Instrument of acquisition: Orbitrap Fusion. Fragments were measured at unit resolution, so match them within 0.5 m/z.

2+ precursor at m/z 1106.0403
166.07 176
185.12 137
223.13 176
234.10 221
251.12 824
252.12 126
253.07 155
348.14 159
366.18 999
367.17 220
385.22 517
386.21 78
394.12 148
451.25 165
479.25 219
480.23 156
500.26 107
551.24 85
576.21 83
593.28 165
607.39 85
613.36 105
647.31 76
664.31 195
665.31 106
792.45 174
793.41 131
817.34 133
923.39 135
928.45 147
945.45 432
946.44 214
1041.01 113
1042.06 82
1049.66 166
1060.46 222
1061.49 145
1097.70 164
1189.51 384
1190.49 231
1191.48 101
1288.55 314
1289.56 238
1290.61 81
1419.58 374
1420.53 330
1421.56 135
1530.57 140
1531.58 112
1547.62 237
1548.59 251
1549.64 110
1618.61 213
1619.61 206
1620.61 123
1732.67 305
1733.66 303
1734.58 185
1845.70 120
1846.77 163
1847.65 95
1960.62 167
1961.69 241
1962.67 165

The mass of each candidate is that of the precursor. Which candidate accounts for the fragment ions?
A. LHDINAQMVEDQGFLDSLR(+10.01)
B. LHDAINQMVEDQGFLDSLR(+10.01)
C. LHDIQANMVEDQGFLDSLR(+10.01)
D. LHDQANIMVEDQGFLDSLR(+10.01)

Option A. Ion types: b and y; matched: 24 for A, 20 for B, 21 for C and 18 for D.

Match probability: 99%
Peak labels: b3 at 366.18; b2 at 251.12; y3 at 385.22; y8 at 945.45; y10 at 1189.51; y12 at 1419.58; y12 13C at 1420.53; y11 at 1288.55; y15 at 1732.67; y15 13C at 1733.66; y13 13C at 1548.59; y11 13C at 1289.56; y13 at 1547.62; y10 13C at 1190.49; y9 at 1060.46; b2-17 at 234.10; b4 at 479.25; y8 13C at 946.44; y14 at 1618.61; y14 13C at 1619.61; b6 at 664.31; a2 at 223.13; b7 at 792.45; y18(2+) at 1049.66; a4 at 451.25; b5 at 593.28; y16 13C at 1846.77; b3-18 at 348.14; y8-17 at 928.45; y9 13C at 1061.49; y13-17 at 1530.57; y1 at 185.12; b8 at 923.39; y7 at 817.34; y16 at 1845.70; y13-17 13C at 1531.58; y4 at 500.26; b6 13C at 665.31; y5 at 613.36; b5-17 at 576.21; y3 13C at 386.21; b6-17 at 647.31